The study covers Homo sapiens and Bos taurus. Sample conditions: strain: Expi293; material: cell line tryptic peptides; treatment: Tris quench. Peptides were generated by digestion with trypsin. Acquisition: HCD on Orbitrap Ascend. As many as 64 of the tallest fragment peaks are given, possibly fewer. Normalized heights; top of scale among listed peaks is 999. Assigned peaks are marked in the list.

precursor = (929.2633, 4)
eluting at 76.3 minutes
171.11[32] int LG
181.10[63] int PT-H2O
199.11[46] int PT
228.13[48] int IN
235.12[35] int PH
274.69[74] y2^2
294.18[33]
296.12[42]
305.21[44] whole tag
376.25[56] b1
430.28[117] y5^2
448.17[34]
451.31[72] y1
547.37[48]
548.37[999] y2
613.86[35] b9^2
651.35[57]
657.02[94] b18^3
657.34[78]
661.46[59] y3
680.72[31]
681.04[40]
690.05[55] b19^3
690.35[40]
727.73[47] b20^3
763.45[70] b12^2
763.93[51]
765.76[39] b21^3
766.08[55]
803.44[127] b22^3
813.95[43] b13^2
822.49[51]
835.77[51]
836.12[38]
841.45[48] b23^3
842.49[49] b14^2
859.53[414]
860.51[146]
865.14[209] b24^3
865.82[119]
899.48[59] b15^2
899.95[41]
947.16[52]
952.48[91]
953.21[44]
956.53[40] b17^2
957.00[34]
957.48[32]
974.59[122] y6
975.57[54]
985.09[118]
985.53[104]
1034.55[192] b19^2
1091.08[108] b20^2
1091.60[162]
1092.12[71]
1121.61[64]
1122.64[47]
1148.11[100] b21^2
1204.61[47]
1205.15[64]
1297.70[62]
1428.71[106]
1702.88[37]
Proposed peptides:
1) [TMTpro]-APHLVGPHLGLETGNGGGVINLNAFDPTLPK[TMTpro], firm, 99%
Molecular formula: C156[13C]14H271N41[15N]4O47
Theoretical neutral mass: 3713.0550 Da
Precursor mass error: -8.3 ppm
Share of listed intensity explained: 55%